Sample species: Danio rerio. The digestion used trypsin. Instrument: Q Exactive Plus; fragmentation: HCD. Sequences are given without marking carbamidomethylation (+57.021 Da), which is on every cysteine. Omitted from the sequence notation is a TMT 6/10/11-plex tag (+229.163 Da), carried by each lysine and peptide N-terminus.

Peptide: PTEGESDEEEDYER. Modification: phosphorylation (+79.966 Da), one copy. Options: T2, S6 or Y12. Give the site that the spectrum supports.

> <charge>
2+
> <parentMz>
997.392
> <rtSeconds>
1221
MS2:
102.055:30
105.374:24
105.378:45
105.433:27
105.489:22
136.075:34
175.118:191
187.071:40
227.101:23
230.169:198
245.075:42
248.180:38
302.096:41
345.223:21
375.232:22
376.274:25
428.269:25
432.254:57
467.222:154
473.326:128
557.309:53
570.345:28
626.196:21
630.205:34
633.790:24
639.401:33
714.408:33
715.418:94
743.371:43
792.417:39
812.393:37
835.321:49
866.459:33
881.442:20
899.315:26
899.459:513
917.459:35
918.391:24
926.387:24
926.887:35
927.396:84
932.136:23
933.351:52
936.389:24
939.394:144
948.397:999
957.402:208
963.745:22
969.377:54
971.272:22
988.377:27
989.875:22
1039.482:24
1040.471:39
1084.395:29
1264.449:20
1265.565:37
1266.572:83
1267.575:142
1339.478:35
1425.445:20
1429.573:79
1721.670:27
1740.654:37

The site is S6, and the peptide is written PTEGES[+79.9663]DEEEDYER. There is a fit between b2 at 428.269, b3 at 557.309 and b5 at 743.371 and S6, and none between b2 at 428.269, b3 at 557.309 and b5 at 743.371 and T2. The assignment to S6 agrees with y3 at 467.222, y7 at 969.377 and y8 at 1084.395, while the assignment to Y12 does not.

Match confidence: 0.99
Marked peaks: 175.118 y1, 467.222 y3, 969.377 y7, 1084.395 y8, 626.196 y9++, 428.269 b2, 557.309 b3, 743.371 b5, 1339.478 y11-H3PO4, 812.393 b6-H3PO4, 1429.573 b11-H3PO4, 1721.670 b13-H3PO4, 948.397 precursor-H3PO4++, 988.377 precursor-H2O++, 102.055 imm E, 136.075 imm Y, 230.169 tag ion